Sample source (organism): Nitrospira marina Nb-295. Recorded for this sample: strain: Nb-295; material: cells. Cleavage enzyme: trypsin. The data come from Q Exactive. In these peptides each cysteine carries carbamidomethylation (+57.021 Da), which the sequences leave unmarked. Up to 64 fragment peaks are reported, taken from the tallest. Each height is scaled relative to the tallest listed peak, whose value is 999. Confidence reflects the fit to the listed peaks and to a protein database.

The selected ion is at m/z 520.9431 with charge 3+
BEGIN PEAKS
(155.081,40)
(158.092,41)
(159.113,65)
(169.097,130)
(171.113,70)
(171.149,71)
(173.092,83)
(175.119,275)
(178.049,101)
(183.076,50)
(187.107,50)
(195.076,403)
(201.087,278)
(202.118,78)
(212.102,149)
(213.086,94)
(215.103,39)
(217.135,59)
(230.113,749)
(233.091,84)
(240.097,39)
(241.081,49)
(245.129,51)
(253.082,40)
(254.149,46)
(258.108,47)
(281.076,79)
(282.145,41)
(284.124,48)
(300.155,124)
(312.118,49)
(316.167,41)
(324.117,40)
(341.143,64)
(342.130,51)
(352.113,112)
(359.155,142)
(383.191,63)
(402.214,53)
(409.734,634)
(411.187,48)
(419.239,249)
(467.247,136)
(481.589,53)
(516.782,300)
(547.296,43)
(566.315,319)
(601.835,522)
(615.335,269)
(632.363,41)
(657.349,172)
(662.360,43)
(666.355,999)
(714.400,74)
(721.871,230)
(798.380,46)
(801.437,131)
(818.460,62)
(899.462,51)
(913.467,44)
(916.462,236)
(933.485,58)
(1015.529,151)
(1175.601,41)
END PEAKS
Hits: {"TQEAVVDAVGRPYR": "confident"}
Formula: C67H109N21O22 | Theoretical neutral mass: 1559.8056 Da | Precursor mass error: +1.2 ppm | Bond coverage: 8 of 13 | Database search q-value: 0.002 | Precursor neutral mass: 1559.807 Da | Order taken from the database: T1-Q2, A8-V9, G10-Y13
Assigned peaks:
BEGIN PEAKS
(155.081,40) n/a
(158.092,41) y1-NH3
(159.113,65) n/a
(169.097,130) n/a
(171.113,70) int AV
(171.149,71) n/a
(173.092,83) int EA-CO
(175.119,275) y1
(178.049,101) n/a
(183.076,50) int EA-H2O
(187.107,50) int VD-CO
(195.076,403) n/a
(201.087,278) int EA
(202.118,78) a2
(212.102,149) b2-H2O
(213.086,94) b2-NH3
(215.103,39) int VD
(217.135,59) n/a
(230.113,749) b2
(233.091,84) n/a
(240.097,39) int QE-H2O
(241.081,49) n/a
(245.129,51) n/a
(253.082,40) n/a
(254.149,46) n/a
(258.108,47) int QE
(281.076,79) n/a
(282.145,41) int EAV-H2O
(284.124,48) n/a
(300.155,124) int EAV
(312.118,49) n/a
(316.167,41) y5-NH3++
(324.117,40) n/a
(341.143,64) b3-H2O
(342.130,51) b3-NH3
(352.113,112) n/a
(359.155,142) b3
(383.191,63) n/a
(402.214,53) n/a
(409.734,634) y7++
(411.187,48) n/a
(419.239,249) n/a
(467.247,136) y8++
(481.589,53) n/a
(516.782,300) y9++
(547.296,43) n/a
(566.315,319) y10++
(601.835,522) y11++
(615.335,269) n/a
(632.363,41) n/a
(657.349,172) y12-H2O++
(662.360,43) n/a
(666.355,999) y12++
(714.400,74) n/a
(721.871,230) y13-NH3++
(798.380,46) n/a
(801.437,131) y7-NH3
(818.460,62) y7
(899.462,51) n/a
(913.467,44) b9
(916.462,236) y8-NH3
(933.485,58) y8
(1015.529,151) y9-NH3
(1175.601,41) n/a
END PEAKS